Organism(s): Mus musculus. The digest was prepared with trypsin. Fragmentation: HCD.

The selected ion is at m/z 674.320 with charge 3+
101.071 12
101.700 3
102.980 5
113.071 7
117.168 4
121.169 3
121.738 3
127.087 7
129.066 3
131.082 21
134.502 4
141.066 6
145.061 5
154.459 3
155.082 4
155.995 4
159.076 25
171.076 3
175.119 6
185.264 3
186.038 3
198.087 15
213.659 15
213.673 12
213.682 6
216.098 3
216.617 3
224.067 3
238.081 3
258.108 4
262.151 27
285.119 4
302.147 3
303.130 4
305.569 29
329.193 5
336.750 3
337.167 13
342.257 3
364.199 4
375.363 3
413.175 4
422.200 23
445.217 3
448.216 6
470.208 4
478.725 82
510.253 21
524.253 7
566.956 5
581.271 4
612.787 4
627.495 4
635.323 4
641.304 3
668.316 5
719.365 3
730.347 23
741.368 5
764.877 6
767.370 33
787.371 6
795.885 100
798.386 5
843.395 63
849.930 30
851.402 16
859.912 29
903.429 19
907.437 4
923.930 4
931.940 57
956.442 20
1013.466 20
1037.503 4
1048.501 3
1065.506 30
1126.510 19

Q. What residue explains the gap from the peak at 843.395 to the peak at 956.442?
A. A residue mass of 113.048, that of proline (P) with oxidation, matches the observed gap of 113.047.

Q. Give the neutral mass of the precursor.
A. From (m/z − 1.00728) × 3 we get 2019.938 Da.

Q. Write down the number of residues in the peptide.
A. Peptide length = 21 residues.

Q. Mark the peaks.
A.
795.885 y16^2
478.725 y9^2
843.395 y8
931.940 y19^2
767.370 y15^2
1065.506 b12
859.912 y17^2
262.151 y2
159.076 b2
422.200 y8^2
730.347 y7
131.082 a2
956.442 y9
1013.466 y10
1126.510 y11
903.429 y18^2
851.402 y17-17^2
198.087 b3-18
337.167 y6^2
101.071 imm. Q
524.253 b12-18^2
127.087 internal GP-28
141.066 b2-18
175.119 y1
448.216 y4
787.371 b17^2
798.386 b9
668.316 precursor-18^3
145.061 internal GS
741.368 b8
285.119 b4-18
581.271 b13-17^2
303.130 b4
155.082 internal GP
1037.503 a12
413.175 b5-18
171.076 internal P[+15.9949]G
216.098 b3

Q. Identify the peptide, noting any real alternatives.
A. GTGSQGPRGPP[+15.9949]GP[+15.9949]P[+15.9949]GPQGESR (90%)

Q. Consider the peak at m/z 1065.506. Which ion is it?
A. m/z 1065.506 corresponds to b12, i.e. the first 12 residues (GTGSQGPRGPPG), charge 1+.

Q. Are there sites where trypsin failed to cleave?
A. Uncut after R8; total 1.

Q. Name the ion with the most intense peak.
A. The peak at m/z 795.885 is the ion y16^2, which here means the last 16 residues (GPRGPPGPPGPQGESR), charge 2+.